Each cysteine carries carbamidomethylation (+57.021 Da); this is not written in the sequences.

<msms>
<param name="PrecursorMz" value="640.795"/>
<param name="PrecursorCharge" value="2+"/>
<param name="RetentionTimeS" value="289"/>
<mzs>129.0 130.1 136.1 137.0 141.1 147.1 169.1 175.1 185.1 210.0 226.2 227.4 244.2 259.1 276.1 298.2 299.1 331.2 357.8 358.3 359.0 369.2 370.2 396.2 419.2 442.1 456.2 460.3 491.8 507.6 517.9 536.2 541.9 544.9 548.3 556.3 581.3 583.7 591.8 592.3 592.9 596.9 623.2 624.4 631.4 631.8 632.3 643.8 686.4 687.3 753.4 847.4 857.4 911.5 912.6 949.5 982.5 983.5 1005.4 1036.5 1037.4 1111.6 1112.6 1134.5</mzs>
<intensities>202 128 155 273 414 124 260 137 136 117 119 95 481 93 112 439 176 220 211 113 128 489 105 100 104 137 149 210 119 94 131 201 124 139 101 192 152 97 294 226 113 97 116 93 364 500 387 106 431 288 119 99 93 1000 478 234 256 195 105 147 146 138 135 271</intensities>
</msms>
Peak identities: y1 147.1, y2 276.1, b9 1005.4, b10 1134.5, y2-NH3 259.1, p-H2O^2 631.8
Best candidate: ERAAEMTSEEK (probable, 90%)
Modifications: none; Backbone bonds with an ion: 2 of 10; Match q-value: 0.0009; Measured neutral mass: 1279.575 Da; Stretches of unproven order: E1-E9

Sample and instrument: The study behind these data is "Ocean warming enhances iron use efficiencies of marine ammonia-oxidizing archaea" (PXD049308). Species sampled: Nitrosopumilus maritimus SCM1. Peptides were produced with trypsin as the protease. The spectra were recorded on Orbitrap Fusion. MS2 resolution: low (0.5 m/z tolerance).